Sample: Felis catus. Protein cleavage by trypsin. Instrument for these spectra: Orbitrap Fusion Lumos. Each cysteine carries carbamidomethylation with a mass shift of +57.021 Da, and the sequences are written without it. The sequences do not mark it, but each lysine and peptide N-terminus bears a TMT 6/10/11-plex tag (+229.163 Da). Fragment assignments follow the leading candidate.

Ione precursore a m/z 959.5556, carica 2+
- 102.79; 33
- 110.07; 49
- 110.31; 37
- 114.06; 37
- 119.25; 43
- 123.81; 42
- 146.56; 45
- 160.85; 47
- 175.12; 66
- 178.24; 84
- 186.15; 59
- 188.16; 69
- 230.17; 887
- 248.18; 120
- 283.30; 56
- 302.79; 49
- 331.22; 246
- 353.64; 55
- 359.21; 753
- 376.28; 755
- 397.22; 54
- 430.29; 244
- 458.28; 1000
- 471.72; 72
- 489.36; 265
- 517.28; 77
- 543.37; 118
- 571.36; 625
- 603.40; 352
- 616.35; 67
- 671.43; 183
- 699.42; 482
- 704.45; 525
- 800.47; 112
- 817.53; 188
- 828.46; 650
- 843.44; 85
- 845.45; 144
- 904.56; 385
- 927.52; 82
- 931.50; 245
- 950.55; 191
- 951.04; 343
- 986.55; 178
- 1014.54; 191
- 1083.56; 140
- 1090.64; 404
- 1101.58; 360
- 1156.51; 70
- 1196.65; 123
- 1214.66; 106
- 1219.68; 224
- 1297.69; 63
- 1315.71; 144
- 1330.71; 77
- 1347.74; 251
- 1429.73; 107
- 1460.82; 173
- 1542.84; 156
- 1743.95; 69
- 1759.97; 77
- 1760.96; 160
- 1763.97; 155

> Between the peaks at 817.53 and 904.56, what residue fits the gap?
A residue mass of 87.03, that of serine (S), matches the observed gap of 87.03.

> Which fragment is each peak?
b2 458.28 | tag ion 230.17 | y1 376.28 | b1 359.21 | b5 828.46 | b3 571.36 | y4 704.45 | b4 699.42 | y7 1090.64 | y6 904.56 | b7 1101.58 | y3 603.40 | prec-NH3 2+ 951.04 | y2 489.36 | y9 1347.74 | a1 331.22 | a2 430.29 | y8 1219.68 | b6 1014.54 | prec-H2O 2+ 950.55 | y5 817.53 | a4 671.43 | a6 986.55 | y10 1460.82 | b11 1542.84 | b9 1315.71 | b7-H2O 1083.56 | b8-H2O 1196.65 | a3 543.37 | a5 800.47 | b8 1214.66 | y9-NH3 1330.71 | b9-H2O 1297.69

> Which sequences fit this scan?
{"EVIQEWSLTNIK": "99%"}

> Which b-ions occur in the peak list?
b1, b2, b3, b4, b5, b6, b7, b8, b9 and b11.

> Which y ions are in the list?
y1, y2, y3, y4, y5, y6, y7, y8, y9 and y10.

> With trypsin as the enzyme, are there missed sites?
No missed sites.